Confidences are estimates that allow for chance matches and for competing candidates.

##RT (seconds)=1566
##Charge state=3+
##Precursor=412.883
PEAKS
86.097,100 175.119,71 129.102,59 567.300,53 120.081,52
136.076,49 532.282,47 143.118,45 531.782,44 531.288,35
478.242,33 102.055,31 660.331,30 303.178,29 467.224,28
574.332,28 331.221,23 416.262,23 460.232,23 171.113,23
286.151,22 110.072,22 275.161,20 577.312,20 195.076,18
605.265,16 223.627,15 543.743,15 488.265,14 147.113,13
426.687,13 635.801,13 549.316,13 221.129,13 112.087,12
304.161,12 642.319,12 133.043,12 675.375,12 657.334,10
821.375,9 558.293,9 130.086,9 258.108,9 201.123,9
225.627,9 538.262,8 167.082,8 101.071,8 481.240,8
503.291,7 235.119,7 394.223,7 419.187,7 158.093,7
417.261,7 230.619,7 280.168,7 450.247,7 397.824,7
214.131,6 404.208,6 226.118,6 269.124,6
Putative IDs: {"GRYTVEDIQR": "99%"}
Modified residues: none
Calculated mass: 1235.6258 Da
Cleavages seen: 7 of 9
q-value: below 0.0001
Protein's organism: Homo sapiens
Explained peaks: {"Imm-L/I": 86.097, "Imm-Q": 101.071, "Imm-E": 102.055, "Imm-R-NH3": 112.087, "Imm-Y": 136.076, "y(1)-NH3": 158.093, "y(1)": 175.119, "b(2)": 214.131, "b(4)-H2O^2+": 230.619, "y(2)-NH3": 286.151, "y(2)": 303.178, "y(3)": 416.262, "a(4)": 450.247, "b(4)-H2O": 460.232, "b(4)": 478.242, "y(4)": 531.288, "a(5)": 549.316, "b(5)": 577.312, "y(5)-H2O": 642.319, "y(5)": 660.331, "b(7)": 821.375}

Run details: Species in the dataset: Homo sapiens and Mus musculus. PSD fractionation (sucrose/Triton/deoxycholate) or antibody immunoprecipitation from cortex lysate; SDS-PAGE, gel slices trypsin-digested, peptides extracted, stage-tip desalting; nanoLC (EASY-nLC1200) on Q Exactive Plus Orbitrap. The sample: strain: hiPSC-derived induced neurons; material: induced neurons; time: 3 weeks; extract: postsynaptic density fraction. For digestion, trypsin was used. Fragmentation method: HCD.